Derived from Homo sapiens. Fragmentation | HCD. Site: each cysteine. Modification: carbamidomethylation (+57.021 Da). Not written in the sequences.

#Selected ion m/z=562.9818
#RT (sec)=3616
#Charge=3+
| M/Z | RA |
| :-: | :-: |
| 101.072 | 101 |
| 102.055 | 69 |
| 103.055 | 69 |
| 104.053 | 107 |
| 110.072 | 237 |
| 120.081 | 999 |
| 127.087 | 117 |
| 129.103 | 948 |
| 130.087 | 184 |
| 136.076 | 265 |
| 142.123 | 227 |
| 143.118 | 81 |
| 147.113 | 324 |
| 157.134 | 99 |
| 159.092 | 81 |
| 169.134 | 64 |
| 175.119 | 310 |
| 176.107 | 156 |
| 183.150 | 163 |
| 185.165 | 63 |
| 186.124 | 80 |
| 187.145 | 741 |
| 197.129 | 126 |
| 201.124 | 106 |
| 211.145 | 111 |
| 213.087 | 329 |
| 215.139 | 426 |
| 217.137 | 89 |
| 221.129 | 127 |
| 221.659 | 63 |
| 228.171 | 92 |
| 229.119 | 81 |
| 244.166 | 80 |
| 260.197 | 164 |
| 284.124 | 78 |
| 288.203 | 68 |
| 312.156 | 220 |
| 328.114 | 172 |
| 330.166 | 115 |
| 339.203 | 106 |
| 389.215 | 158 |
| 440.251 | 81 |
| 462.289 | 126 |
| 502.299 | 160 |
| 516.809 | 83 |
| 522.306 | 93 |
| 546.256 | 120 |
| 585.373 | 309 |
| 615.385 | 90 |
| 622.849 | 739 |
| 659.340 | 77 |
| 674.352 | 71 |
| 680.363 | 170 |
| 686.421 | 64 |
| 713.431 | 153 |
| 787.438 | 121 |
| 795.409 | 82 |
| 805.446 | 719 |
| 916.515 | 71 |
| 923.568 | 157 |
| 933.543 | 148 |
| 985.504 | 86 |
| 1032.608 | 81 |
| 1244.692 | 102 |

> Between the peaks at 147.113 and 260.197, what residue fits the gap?
The two peaks differ by 113.084; this matches leucine or isoleucine (L/I), residue mass 113.084.

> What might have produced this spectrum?
ITIDPDVKPGEYVIK (99%)

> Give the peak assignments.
{"y1": 147.113, "y2": 260.197, "y7": 805.446, "y8": 933.543, "y9": 1032.608, "y9^2": 516.809, "y11": 1244.692, "y11^2": 622.849, "y12^2": 680.363, "b2": 215.139, "y1-18": 129.103, "y1-17": 130.087, "y8-17": 916.515, "b2-18": 197.129, "a2": 187.145, "int(PGE)": 284.124, "int(PDV)": 312.156, "int(DPD)": 328.114, "int(TID)": 330.166, "int(PDVK)": 440.251, "int(PGEYV)": 546.256, "int(PGEYVI)": 659.340, "immonium E": 102.055, "immonium Y": 136.076}